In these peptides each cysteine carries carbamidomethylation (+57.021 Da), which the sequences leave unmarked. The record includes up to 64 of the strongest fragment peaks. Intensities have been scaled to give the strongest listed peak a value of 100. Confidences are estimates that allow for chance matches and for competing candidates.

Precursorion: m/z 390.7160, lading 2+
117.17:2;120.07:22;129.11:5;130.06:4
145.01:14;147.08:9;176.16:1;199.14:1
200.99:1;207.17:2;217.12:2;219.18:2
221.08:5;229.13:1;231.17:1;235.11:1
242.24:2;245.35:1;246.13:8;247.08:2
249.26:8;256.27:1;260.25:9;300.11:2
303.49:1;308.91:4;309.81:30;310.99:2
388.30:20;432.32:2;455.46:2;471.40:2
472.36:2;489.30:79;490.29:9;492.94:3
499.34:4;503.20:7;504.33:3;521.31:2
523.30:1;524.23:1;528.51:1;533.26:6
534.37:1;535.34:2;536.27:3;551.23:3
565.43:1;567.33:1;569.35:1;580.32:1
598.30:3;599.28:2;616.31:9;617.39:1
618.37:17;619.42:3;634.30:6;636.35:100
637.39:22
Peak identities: 117.17 -> a2, 120.07 -> immonium F, 129.11 -> y1-H2O, 145.01 -> b2, 147.08 -> y1, 242.24 -> y2-H2O, 260.25 -> y2, 309.81 -> y6-H2O 2+, 388.30 -> y4, 489.30 -> y5, 490.29 -> y5 M+1, 503.20 -> b6-H2O, 504.33 -> b6-H2O M+1, 616.31 -> b7-H2O, 617.39 -> b7-H2O M+1, 618.37 -> y6-H2O, 634.30 -> b7, 636.35 -> y6, 637.39 -> y6 M+1
Candidates, best first:
  GSFTGALK | 99%
Elemental formula: C35H57N9O11 | Explained intensity: 79% | Cleavages seen: 5 of 7 | Residues the ladder does not order: G1-S2, G5-A6

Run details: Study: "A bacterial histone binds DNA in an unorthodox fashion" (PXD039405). The sample: organism: Bdellovibrio bacteriovorus; material: cells; extract: sucrose gradient top fraction (soluble cytosolic proteins); method: LTQ Orbitrap Velos, CID, 120 min stepped gradient. enzyme=trypsin. Peptide fragmentation: CID. The fragment scans are low resolution (about ±0.5 m/z).